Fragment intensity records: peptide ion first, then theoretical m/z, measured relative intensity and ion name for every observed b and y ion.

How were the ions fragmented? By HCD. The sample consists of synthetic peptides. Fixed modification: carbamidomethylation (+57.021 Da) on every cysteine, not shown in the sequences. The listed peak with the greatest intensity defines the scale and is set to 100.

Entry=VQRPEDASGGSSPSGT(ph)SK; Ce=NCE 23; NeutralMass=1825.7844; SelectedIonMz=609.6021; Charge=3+
idx	MZ	intensity %	annotation
1	328.6362	26	y6++
2	372.1522	14	y7++
3	398.7010	21	b7++
4	442.2170	30	b8++
5	470.7278	15	b9++
6	472.6897	12	y10++
7	499.2385	23	b10++
8	516.2057	24	y11++
9	542.7545	33	b11++
10	586.2706	25	b12++
11	656.2651	100	y6
12	743.2971	19	y7
13	796.3948	22	b7
14	830.3292	18	y8
15	883.4268	16	b8
16	887.3506	24	y9
17	940.4483	9	b9
18	944.3721	30	y10
19	1031.4041	9	y11
20	1171.5338	15	b12

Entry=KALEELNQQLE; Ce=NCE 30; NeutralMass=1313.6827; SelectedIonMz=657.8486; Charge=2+
idx	MZ	intensity %	annotation
1	148.0604	62	y1
2	200.1394	8	b2
3	261.1445	100	y2
4	313.2234	23	b3
5	342.7000	5	b6++
6	389.2031	11	y3
7	399.7214	25	b7++
8	442.2660	29	b4
9	463.7507	84	b8++
10	517.2617	2	y4
11	527.7800	49	b9++
12	571.3086	46	b5
13	584.3220	20	b10++
14	631.3046	5	y5
15	684.3926	65	b6
16	744.3887	2	y6
17	798.4356	48	b7
18	873.4312	2	y7
19	926.4942	51	b8
20	1054.5527	99	b9
21	1167.6368	7	b10

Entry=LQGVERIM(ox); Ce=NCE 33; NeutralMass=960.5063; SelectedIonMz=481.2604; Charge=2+
idx	MZ	intensity %	annotation
1	166.0532	7	y1
2	242.1499	20	b2
3	279.1373	3	y2
4	299.1714	6	b3
5	332.1783	1	y5++
6	435.2384	10	y3
7	564.2810	22	y4
8	663.3494	7	y5
9	683.3835	3	b6
10	720.3709	100	y6
11	848.4294	9	y7

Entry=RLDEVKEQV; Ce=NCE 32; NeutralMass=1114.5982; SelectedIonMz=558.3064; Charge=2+
idx	MZ	intensity %	annotation
1	118.0863	4	y1
2	246.1448	13	y2
3	270.1924	3	b2
4	371.2163	1	b6++
5	375.1874	3	y3
6	385.2194	25	b3
7	435.7376	33	b7++
8	499.7669	36	b8++
9	503.2824	9	y4
10	514.2620	50	b4
11	602.3508	3	y5
12	613.3304	100	b5
13	731.3934	1	y6
14	741.4254	73	b6
15	870.4680	41	b7

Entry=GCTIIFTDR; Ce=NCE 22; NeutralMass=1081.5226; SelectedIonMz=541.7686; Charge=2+
idx	MZ	intensity %	annotation
1	175.1190	3	y1
2	218.0594	43	b2
3	290.1459	5	y2
4	319.1071	29	b3
5	326.1767	2	y5++
6	382.7187	1	y6++
7	391.1936	17	y3
8	432.1911	25	b4
9	433.2425	6	y7++
10	513.2579	4	y8++
11	538.2620	75	y4
12	545.2752	15	b5
13	651.3461	100	y5
14	692.3436	3	b6
15	764.4301	35	y6
16	865.4778	55	y7

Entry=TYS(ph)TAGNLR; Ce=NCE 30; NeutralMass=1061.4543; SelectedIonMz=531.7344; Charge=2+
idx	MZ	intensity %	annotation
1	175.1190	24	y1
2	265.1183	64	b2
3	288.2030	10	y2
4	402.2459	6	y3
5	432.1166	7	b3
6	459.2674	82	y4
7	481.2106	7	y8++
8	530.3045	91	y5
9	631.3522	81	y6
10	798.3506	100	y7

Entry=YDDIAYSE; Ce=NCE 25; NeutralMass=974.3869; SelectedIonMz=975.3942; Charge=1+
idx	MZ	intensity %	annotation
1	148.0604	2	y1
2	235.0925	21	y2
3	279.0975	5	b2
4	394.1245	95	b3
5	398.1558	17	y3
6	469.1929	17	y4
7	507.2086	36	b4
8	578.2457	100	b5
9	741.3090	55	b6
10	828.3410	16	b7